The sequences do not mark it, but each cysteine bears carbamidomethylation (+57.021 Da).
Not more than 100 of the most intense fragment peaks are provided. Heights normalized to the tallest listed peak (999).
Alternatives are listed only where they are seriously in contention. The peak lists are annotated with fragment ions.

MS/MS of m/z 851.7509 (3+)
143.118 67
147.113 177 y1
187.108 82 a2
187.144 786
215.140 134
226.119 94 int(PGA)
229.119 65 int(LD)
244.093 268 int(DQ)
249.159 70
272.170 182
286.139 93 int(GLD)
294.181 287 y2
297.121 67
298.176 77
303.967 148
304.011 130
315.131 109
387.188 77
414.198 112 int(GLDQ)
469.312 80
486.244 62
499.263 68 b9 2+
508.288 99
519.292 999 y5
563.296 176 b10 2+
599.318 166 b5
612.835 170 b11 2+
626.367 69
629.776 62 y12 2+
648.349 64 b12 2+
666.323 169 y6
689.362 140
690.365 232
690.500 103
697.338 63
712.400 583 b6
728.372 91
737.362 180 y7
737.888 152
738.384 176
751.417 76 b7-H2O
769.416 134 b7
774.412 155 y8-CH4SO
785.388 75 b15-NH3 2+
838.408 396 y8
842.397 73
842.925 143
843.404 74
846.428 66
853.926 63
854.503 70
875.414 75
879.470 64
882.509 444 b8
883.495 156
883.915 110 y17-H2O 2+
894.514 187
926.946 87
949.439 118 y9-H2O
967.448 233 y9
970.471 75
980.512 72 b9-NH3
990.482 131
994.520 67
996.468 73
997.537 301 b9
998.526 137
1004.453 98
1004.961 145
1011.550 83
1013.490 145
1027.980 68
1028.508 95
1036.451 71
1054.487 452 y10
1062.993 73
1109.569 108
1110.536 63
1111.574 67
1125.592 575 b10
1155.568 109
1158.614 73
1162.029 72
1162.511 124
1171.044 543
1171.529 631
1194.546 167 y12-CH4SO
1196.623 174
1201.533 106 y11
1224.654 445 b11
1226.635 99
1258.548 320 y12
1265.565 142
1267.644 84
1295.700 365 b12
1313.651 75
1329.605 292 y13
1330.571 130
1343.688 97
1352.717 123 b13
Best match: DVDRIIGLDQVAGM[Oxidation]SETAM[Oxidation]PGAFK
Est. probability: 99%
PTMs: oxidation on M14 and oxidation on M19
Elemental formula: C108H177N29O38S2
Calculated monoisotopic mass: 2552.2251 Da
Error: +2.3 ppm
Matched intensity: 52%
Cleavages seen: 17 of 23
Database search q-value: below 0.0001
Organism: Bos taurus

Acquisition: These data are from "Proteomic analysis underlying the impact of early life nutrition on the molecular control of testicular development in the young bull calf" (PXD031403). Origin (species): Bos taurus. The sample: material: testes parenchyma. The proteins underwent trypsin digestion. Acquired on Q Exactive with HCD.